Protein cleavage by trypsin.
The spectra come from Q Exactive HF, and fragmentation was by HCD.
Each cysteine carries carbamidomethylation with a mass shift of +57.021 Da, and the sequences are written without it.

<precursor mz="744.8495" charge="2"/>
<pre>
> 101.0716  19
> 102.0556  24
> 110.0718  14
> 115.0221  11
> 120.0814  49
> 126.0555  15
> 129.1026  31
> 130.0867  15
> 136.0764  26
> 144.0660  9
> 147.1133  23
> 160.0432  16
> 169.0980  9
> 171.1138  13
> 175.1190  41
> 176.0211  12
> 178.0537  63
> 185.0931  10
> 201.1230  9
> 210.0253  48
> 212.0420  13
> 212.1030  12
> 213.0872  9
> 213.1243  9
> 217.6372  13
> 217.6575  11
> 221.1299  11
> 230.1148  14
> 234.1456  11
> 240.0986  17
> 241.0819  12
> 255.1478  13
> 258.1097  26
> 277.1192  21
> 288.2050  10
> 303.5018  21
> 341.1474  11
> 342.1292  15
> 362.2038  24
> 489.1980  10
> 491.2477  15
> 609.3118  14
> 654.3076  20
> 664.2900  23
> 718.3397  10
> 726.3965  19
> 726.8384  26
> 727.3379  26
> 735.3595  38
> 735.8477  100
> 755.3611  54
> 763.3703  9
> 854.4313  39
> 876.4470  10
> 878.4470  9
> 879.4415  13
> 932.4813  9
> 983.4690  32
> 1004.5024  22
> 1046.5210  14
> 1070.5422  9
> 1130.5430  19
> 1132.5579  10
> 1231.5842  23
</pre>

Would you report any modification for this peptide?
No, there is none to report.

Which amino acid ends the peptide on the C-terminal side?
The residue is lysine (K).

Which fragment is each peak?
y1	147.11
y2	234.15
y4	362.20
y5	491.25
y6	654.31
y7	755.36
y8	854.43
y9	983.47
y10	1130.54
y11	1231.58
b2	258.11
y1-H2O	129.10
y1-NH3	130.09
b2-H2O	240.10
b2-NH3	241.08
b3-H2O	341.15
b3-NH3	342.13
b4-NH3	489.20
a1	101.07
a2	230.11
p-H2O++	735.85
int VT	201.12
int FE	277.12
imm E	102.06
imm F	120.08
imm Y	136.08

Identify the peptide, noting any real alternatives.
QETFEVTYEGASK (0.99)

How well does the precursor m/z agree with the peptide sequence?
The calculated m/z equals 744.8463; accordingly, the error equals +4.3 ppm.

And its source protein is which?
YceI family protein (KB449_04530, A0ABT6TBK1, Cohnella hashimotonis), residues 113 to 125.

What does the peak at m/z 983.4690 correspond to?
The peak at m/z 983.4690 is y9: the last 9 residues (EVTYEGASK), charge 1+.